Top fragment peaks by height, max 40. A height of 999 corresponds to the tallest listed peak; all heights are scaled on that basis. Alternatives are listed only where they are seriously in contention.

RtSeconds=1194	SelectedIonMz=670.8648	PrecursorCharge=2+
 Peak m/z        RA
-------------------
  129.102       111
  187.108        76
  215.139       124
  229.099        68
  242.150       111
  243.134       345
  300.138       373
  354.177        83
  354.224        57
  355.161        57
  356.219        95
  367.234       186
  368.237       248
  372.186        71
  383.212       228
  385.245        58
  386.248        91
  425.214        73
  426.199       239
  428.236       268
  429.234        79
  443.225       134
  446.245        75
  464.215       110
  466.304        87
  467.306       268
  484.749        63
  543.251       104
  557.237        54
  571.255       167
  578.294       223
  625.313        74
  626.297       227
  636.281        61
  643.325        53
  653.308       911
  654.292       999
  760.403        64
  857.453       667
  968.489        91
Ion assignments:
mz,ion
760.403,y6
857.453,y7 +P
429.234,y7²⁺
243.134,b2 +LE
356.219,b3 +I
129.102,y1-H2O
372.186,y6-NH3²⁺
968.489,y8-NH3
484.749,y8-NH3²⁺
215.139,a2
Sequence: LEIQPPKDWSK
Conf.: 75%
Other candidates: anything else (25%)

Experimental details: Sample details: organism: Desulfofundulus kuznetsovii; strain: TPOSR; material: cells; genotype: wild type; treatment: electron donor: butanol; dose: 5 mM; medium: sulfate basal medium with cobalt and vitamin B12; time: mid-exponential phase; setting: 55 °C. Peptides were generated by digestion with trypsin. Instrument and fragmentation method: Orbitrap Exploris 480, HCD.